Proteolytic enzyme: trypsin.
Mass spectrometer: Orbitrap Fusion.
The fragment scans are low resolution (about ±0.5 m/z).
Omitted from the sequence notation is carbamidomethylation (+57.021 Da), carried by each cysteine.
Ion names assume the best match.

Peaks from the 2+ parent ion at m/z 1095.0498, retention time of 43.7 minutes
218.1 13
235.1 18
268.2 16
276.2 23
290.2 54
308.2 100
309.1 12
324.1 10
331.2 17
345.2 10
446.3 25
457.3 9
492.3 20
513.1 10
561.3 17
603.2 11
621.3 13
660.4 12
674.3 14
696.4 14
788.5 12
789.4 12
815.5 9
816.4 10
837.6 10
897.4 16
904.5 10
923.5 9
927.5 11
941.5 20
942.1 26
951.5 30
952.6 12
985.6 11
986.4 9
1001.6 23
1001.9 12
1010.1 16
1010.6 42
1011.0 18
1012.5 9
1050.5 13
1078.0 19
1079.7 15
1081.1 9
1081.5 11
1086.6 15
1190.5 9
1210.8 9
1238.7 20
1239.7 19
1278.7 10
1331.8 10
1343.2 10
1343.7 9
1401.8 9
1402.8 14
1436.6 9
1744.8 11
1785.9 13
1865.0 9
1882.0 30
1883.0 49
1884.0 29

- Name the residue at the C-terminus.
  That is lysine (K).

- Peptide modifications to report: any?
  Negative.

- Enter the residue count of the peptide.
  Its length is 20 residues.

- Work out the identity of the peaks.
  y2+ = 218.1; b3-H2O+ = 290.2; b3+ = 308.2; y3+ = 331.2; y4+ = 446.3; b5+ = 492.3; y5+ = 561.3; y6+ = 674.3; b7+ = 696.4; y7+ = 788.5; y17++ = 941.5; y8+ = 951.5; y8+ 13C = 952.6; y18++ = 1010.1; y9+ = 1050.5; b12+ = 1238.7; b12+ 13C = 1239.7; b13+ = 1401.8; y17+ = 1882.0

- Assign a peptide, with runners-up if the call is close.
  GLHPSGFTDNLVYNLDDLAK (confidence 0.99)

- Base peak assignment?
  The signal at m/z 308.2 is annotated b3+: the first 3 residues (GLH), charge 1+.

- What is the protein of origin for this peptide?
  Large ribosomal subunit protein eL32 (Nmar_0391, A9A588), residues 70 to 89.

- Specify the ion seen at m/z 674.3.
  m/z 674.3 represents y6+, namely the last 6 residues (LDDLAK), charge 1+.